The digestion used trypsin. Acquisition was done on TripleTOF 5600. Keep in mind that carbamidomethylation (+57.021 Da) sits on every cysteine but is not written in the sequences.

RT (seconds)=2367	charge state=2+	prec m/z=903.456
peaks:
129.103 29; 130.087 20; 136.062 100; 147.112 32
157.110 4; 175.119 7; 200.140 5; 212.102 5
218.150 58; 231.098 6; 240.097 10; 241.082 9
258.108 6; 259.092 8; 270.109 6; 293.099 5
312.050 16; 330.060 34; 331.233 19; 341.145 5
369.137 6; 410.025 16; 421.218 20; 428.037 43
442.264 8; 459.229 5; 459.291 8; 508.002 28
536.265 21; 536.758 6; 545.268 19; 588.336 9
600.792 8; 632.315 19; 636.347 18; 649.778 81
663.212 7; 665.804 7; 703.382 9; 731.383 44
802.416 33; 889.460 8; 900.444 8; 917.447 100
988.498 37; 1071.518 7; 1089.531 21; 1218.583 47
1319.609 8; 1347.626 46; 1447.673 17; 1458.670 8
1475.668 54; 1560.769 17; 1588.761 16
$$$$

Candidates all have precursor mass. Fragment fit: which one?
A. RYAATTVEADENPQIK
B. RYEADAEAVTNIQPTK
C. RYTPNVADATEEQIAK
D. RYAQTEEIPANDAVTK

Option C.

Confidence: 0.99
Fragment assignments: 129.10: y1-H2O, 130.09: y1-NH3, 147.11: y1, 200.14: y2-H2O, 212.10: PN internal, 218.15: y2, 231.10: TE internal, 240.10: EQ-H2O internal, 241.08: EE-H2O internal, 258.11: EQ internal, 259.09: EE internal, 331.23: y3, 421.22: b3, 442.26: y4-NH3, 459.23: b8 2+, 459.29: y4, 536.27: b10-H2O 2+, 536.76: b10-NH3 2+, 545.27: b10 2+, 588.34: y5, 600.79: b11-H2O 2+, 632.32: b5, 665.80: b12-NH3 2+, 731.38: b6, 802.42: b7, 889.46: y8, 917.45: b8, 1071.52: b10-H2O, 1089.53: b10, 1218.58: b11, 1347.63: b12, 1447.67: a13, 1475.67: b13, 1560.77: a14, 1588.76: b14